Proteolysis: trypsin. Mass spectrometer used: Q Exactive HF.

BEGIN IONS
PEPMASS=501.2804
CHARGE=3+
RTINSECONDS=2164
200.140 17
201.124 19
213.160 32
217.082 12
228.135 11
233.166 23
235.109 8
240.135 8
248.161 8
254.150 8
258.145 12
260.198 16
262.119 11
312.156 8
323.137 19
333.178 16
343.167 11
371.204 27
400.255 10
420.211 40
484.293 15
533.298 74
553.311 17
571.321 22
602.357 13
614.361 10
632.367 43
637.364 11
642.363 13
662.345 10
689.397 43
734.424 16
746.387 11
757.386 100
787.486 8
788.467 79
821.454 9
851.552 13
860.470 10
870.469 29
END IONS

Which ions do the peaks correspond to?
int(IS) at 201.124 | int(LV) at 213.160 | y2-H2O at 258.145 | y3 at 333.178 | b3 at 371.204 | y4 at 420.211 | b4 at 484.293 | y5 at 533.298 | b5-H2O at 553.311 | b5 at 571.321 | y6-H2O at 614.361 | y6 at 632.367 | b6 at 642.363 | b7 at 757.386 | y8 at 860.470 | b8 at 870.469

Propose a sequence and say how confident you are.
RVDISADLVLSGEK
Probability: 99%
Could also be: none

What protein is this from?
Apolipophorin (Q68YP1), residues 553 to 566; the same sequence is also encoded elsewhere (other genes: 1).

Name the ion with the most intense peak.
The ion b7 gives the peak at m/z 757.386; it corresponds to the first 7 residues (RVDISAD), charge 1+.